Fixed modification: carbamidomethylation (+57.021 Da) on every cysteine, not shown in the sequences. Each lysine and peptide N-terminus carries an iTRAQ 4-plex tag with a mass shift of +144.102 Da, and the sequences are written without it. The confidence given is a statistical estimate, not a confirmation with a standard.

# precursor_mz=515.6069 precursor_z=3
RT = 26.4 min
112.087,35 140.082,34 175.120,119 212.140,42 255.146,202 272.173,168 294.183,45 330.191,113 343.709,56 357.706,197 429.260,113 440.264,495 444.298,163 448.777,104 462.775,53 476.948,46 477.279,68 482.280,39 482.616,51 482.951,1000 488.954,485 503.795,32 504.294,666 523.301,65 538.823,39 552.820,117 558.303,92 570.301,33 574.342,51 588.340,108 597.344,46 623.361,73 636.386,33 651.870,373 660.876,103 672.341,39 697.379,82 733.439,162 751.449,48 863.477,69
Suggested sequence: GGAVERPLT[+79.9663]PAPR
Confidence: 99%
Chemical formula: C61[13C]3H110N20[15N]O21P
Calculated monoisotopic mass: 1543.7994 Da
Intensity explained: 67%
Bond coverage: 8 of 12
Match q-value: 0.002
Protein match: Trinucleotide repeat-containing gene 18 protein (TNRC18, O15417)
Location: 2138-2150
Order not shown by the fragments: G1-A3, P7-L8, P10-A11
Fragment ions: 175.120 y1 | 272.173 y2 | 440.264 y4 | 330.191 b3 | 429.260 b4 | 558.303 b5 | 357.706 b6²⁺ | 462.775 b8²⁺ | 255.146 y2-NH3 | 523.301 y5-H3PO4 | 636.386 y6-H3PO4 | 733.439 y7-H3PO4 | 623.361 y12-H3PO4²⁺ | 697.379 b6-NH3 | 504.294 b9-H3PO4²⁺ | 552.820 b10-H3PO4²⁺ | 588.340 b11-H3PO4²⁺ | 482.951 precursor-H3PO4³⁺ | 482.280 int. VERP | 112.087 imm(R-NH3)

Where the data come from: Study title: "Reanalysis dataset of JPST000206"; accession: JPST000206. The sample material stems from Homo sapiens. The sample: strain: HCT116; material: cells; extract: IMAC phosphopeptide enrichment; itraq mix: metastatic clone (116, 117) and non-metastatic parent clone (114, 115). Proteins were proteolysed with trypsin. Acquisition instrument: LTQ Orbitrap Velos.